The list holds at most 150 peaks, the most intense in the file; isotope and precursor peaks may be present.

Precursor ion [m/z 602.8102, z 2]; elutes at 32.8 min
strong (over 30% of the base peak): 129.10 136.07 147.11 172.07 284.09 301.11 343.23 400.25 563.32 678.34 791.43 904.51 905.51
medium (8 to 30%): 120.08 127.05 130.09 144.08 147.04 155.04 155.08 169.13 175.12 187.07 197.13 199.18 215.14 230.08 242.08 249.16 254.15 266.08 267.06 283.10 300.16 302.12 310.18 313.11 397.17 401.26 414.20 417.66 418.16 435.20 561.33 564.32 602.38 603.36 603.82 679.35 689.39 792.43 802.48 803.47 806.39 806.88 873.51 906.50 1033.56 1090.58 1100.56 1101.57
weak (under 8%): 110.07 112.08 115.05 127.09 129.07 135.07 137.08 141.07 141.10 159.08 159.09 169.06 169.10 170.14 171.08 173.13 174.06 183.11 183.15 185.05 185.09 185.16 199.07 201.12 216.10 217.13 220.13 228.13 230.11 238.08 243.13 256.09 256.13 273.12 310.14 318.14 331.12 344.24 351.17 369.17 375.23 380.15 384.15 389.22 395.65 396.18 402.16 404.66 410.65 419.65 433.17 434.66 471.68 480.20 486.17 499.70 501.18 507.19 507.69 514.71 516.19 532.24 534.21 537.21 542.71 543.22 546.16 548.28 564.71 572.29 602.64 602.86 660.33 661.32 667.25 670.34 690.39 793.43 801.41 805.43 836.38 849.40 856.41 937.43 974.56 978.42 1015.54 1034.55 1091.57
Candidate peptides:
#1 NGELIDYGPVK (0.99)
PTMs: none; Elemental formula: C54H85N13O18; Calculated monoisotopic mass: 1203.6136 Da; Precursor error: -6.4 ppm; Matched intensity: 63%; Backbone bonds with an ion: 9 of 10; Stretches of unproven order: P9-V10
What each peak is: 147.11 y1 | 343.23 y3 | 400.25 y4 | 563.32 y5 | 678.34 y6 | 791.43 y7 | 904.51 y8 | 1033.56 y9 | 1090.58 y10 | 172.07 b2 | 301.11 b3 | 414.20 b4 | 129.10 y1-H2O | 130.09 y1-NH3 | 660.33 y6-H2O | 1015.54 y9-H2O | 155.04 b2-NH3 | 283.10 b3-H2O | 284.09 b3-NH3 | 396.18 b4-H2O | 397.17 b4-NH3 | 144.08 a2 | 273.12 a3 | 127.09 GP-CO internal | 155.08 GP internal | 159.08 GE-CO internal | 169.06 GE-H2O internal | 169.13 PV-CO internal | 187.07 GE internal | 197.13 PV internal | 215.14 EL-CO internal | 243.13 EL internal | 254.15 GPV internal | 300.16 GEL internal | 318.14 YGP internal | 136.07 imm. Y | 137.08 imm. Y 13C | 170.14 PV-CO internal 13C | 302.12 b3 13C | 344.24 y3 13C | 401.26 y4 13C | 564.32 y5 13C | 679.35 y6 13C | 792.43 y7 13C | 793.43 y7 13C2 | 905.51 y8 13C | 1091.57 y10 13C

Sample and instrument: Digestion was done with trypsin. Mass spectrometer: Orbitrap Exploris 480. Fragmentation method: HCD.